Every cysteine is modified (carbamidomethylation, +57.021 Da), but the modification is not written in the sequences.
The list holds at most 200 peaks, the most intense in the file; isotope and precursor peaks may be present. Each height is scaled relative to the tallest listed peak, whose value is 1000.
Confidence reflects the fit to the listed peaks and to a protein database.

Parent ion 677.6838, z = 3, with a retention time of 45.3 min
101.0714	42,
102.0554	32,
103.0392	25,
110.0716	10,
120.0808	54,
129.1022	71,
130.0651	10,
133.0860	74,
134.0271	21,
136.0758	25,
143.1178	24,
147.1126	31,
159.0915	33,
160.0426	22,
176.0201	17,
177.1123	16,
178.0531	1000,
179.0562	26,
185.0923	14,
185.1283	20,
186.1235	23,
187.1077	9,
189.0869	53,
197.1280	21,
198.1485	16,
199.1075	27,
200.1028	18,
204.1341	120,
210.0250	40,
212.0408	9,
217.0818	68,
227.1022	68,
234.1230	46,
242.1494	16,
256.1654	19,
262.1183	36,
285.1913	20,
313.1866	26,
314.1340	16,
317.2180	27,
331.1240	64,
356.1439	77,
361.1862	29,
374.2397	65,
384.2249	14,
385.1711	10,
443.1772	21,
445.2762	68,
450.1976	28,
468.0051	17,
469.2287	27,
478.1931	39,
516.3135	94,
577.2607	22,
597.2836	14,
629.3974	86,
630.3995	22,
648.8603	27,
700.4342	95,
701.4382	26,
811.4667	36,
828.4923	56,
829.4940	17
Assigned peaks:
mz,ion
147.11,y_1 +K
204.13,y_2 +G
317.22,y_3 +I
374.24,y_4 +G
445.28,y_5 +A
516.31,y_6 +A
629.40,y_7 +L
700.43,y_8 +A
828.49,y_9 +Q
648.86,y_13(2+)
217.08,b_2 +SE
331.12,b_3 +N
478.19,b_4 +F
577.26,b_5 +V
129.10,y_1-18
186.12,y_2-18
187.11,y_2-17
811.47,y_9-17
189.09,a_2
450.20,a_4
200.10,internal AAG
242.15,internal AGI
256.17,internal ALA
313.19,internal LQA
314.13,internal SPE
356.14,internal PEE
361.19,internal NFV
384.22,internal QALA
385.17,internal ASPE
443.18,internal SPEE
469.23,internal PEEL
597.28,internal PEELQ
101.07,imm. Q
102.06,imm. E
120.08,imm. F
630.40,y_7 iso1
701.44,y_8 iso1
829.49,y_9 iso1
First choice: SENFVASPEELQALAAGIGK [0.99]
Monoisotopic mass: 2030.0320 Da | Error: -1.2 ppm | Matched intensity: 49% | Cleavages seen: 14 of 19 | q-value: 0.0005 | From protein: Profilin (BOX15_Mlig021957g1, A0A267E4Y7) | Location: 35-54 | Observed mass: 2030.030 Da

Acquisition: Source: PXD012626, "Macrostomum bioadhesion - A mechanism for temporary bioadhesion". The sample was sourced from Macrostomum lignano. Recorded for this sample: strain: DV1; material: adhesive footprints. Digestion protease: trypsin. Spectra were acquired by HCD fragmentation; the instrument was Q Exactive.